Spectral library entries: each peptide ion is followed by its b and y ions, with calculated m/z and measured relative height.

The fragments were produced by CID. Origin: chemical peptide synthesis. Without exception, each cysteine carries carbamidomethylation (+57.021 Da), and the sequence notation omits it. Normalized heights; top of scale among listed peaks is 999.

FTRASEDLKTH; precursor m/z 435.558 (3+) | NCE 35
#1 129.066=49 y2++
#2 156.077=134 y1
#3 193.113=14 y3++
#4 203.116=4 b3++
#5 249.655=999 y4++
#6 257.124=208 y2
#7 282.150=11 b5++
#8 307.169=161 y5++
#9 346.672=20 b6++
#10 371.690=15 y6++
#11 385.219=304 y3
#12 404.185=108 b7++
#13 405.224=30 b3
#14 450.725=12 y8++
#15 476.262=23 b4
#16 498.303=107 y4
#17 524.775=15 b9++
#18 528.775=77 y9++
#19 563.294=57 b5
#20 575.299=145 b10++
#21 579.299=262 y10++
#22 613.330=109 y5
#23 692.336=115 b6
#24 742.373=11 y6
#25 807.363=509 b7
#26 829.405=2 y7
#27 900.442=2 y8
#28 920.447=36 b8
#29 1048.542=3 b9

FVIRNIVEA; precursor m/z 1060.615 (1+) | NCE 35
#1 318.166=5 y3
#2 360.228=21 b3
#3 431.250=6 y4
#4 516.329=182 b4
#5 545.293=14 y5
#6 630.372=108 b5
#7 701.394=60 y6
#8 743.456=64 b6
#9 814.478=111 y7
#10 842.525=171 b7
#11 913.547=11 y8
#12 971.567=999 b8

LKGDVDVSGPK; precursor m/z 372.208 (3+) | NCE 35
#1 122.586=1 y2++
#2 147.113=12 y1
#3 150.108=1 b3++
#4 151.097=1 y3++
#5 194.613=84 y4++
#6 207.621=30 b4++
#7 242.186=40 b2
#8 244.147=207 y5++
#9 244.166=207 y2
#10 257.155=85 b5++
#11 299.208=4 b3
#12 301.187=388 y3
#13 301.661=201 y6++
#14 314.669=612 b6++
#15 364.203=403 b7++
#16 388.219=999 y4
#17 407.719=130 b8++
#18 414.235=93 b4
#19 436.230=12 b9++
#20 437.219=37 y9++
#21 487.287=334 y5
#22 501.267=86 y10++
#23 513.303=126 b5
#24 602.314=171 y6
#25 628.330=405 b6
#26 701.383=8 y7
#27 727.398=46 b7
#28 814.430=1 b8
#29 816.410=1 y8
#30 871.452=1 b9
#31 873.431=1 y9